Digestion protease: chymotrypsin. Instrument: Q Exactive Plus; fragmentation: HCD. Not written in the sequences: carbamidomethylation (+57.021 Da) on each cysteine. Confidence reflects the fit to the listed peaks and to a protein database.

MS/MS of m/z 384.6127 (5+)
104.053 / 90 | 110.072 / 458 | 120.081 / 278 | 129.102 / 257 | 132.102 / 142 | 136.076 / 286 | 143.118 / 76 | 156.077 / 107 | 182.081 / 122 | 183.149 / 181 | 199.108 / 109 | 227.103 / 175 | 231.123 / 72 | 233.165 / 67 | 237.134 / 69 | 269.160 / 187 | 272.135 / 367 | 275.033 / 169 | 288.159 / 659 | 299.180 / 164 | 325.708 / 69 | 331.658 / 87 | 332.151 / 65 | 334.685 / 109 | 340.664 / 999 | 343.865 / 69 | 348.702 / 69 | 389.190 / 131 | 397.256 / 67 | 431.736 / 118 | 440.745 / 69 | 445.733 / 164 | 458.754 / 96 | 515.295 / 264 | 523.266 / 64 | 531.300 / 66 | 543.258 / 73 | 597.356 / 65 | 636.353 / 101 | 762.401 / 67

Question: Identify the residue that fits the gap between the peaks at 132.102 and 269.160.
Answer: The separation is 137.058, consistent with histidine (H) at residue mass 137.059.

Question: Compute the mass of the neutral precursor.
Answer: 1918.027 Da, the result of (m/z minus 1.00728) times 5.

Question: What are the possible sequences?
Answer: DRRDHPLPEVAHVKHL
Match probability: 0.99

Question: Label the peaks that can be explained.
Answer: 132.10 -> y1 +L | 269.16 -> y2 +H | 397.26 -> y3 +K | 515.30 -> y9++ | 343.87 -> y9+++ | 272.14 -> b2 +DR | 543.26 -> b4 +RD | 340.66 -> b5++ +H | 389.19 -> b6++ +P | 445.73 -> b7++ +L | 331.66 -> b5-H2O++ | 332.15 -> b5-NH3++ | 199.11 -> int PE-CO | 227.10 -> int PE | 237.13 -> int HV | 110.07 -> imm. H